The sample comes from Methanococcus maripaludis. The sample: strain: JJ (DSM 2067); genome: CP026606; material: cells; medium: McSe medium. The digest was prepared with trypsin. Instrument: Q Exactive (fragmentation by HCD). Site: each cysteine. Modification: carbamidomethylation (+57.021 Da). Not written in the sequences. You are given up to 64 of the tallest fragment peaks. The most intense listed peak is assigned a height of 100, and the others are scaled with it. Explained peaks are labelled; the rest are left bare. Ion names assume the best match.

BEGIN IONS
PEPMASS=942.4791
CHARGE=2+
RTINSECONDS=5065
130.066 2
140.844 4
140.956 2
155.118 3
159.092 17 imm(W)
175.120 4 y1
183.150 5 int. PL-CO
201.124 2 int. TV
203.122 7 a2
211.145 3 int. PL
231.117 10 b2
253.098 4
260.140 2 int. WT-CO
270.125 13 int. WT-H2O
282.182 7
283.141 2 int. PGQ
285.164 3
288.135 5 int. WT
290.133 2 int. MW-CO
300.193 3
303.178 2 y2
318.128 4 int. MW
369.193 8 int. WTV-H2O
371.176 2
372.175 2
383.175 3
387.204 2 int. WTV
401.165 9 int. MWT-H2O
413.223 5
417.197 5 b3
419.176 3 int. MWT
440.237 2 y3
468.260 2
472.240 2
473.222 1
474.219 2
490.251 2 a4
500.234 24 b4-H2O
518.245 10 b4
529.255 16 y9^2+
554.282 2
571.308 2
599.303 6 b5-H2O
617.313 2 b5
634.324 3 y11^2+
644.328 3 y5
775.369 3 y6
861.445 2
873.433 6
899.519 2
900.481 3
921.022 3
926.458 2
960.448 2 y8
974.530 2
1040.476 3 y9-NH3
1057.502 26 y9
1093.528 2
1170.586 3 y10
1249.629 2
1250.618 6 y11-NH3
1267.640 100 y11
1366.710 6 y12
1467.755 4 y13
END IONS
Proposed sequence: VMWTVPLPGQMGFHQR
How sure: secure
Theoretical neutral mass: 1882.9335 Da; Mass error: +5.4 ppm; Share of listed intensity explained: 81%; Cleavages seen: 12 of 15; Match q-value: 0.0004; Protein: Large ribosomal subunit protein uL3 (rpl3, Q6LX10); Residues: 242-257; Neutral mass: 1882.944 Da